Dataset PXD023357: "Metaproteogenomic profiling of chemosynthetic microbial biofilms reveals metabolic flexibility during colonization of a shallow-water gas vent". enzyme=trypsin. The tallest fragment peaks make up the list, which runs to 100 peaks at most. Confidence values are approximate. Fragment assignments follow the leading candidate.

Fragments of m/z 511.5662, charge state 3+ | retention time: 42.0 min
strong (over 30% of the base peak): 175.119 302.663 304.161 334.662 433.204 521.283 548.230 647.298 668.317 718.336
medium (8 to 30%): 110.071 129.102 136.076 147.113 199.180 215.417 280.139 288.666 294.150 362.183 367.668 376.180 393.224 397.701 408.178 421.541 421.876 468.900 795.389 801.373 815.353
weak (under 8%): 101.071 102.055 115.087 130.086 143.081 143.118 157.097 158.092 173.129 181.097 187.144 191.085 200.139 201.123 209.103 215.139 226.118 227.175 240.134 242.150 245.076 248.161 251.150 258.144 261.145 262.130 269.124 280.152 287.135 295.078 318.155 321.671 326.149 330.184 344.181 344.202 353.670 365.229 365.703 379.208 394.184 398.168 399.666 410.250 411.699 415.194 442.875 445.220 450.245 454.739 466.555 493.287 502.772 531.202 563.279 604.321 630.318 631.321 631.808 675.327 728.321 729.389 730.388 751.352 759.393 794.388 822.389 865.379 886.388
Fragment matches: Imm-Q at 101.071 | Imm-E at 102.055 | Imm-H at 110.071 | a2 at 115.087 | b2 at 143.081 | y1-NH3 at 158.092 | y1 at 175.119 | int. AH at 209.103 | int. LQ at 242.150 | int. DE at 245.076 | int. HL at 251.150 | b5(2+) at 261.145 | b3-H2O at 262.130 | b3 at 280.139 | y2-NH3 at 287.135 | int. M[Oxidation]M[Oxidation] at 295.078 | y2 at 304.161 | b6-NH3(2+) at 326.149 | b6(2+) at 334.662 | a4 at 365.229 | int. HLQ at 379.208 | b4 at 393.224 | b7-NH3(2+) at 399.666 | b7(2+) at 408.178 | y3-H2O at 415.194 | y3 at 433.204 | int. AHLQ at 450.245 | a5 at 493.287 | b5 at 521.283 | y4-NH3 at 531.202 | y4 at 548.230 | b6-CH4SO at 604.321 | y5 at 647.298 | b6 at 668.317 | y6 at 718.336 | b7-CH4SO at 751.352 | y7-CH4SO at 801.373 | b7 at 815.353 | b8-CH4SO at 822.389 | y7 at 865.379 | b8 at 886.388
Rank 1: AAHLQM[Oxidation]M[Oxidation]AVDEER - 99%
Formula: C61H101N19O23S2
Precursor mass error: +0.6 ppm
Share of listed intensity explained: 62%
Backbone bonds with an ion: 11 of 12
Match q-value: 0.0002
Precursor neutral mass: 1531.677 Da
Order taken from the database: none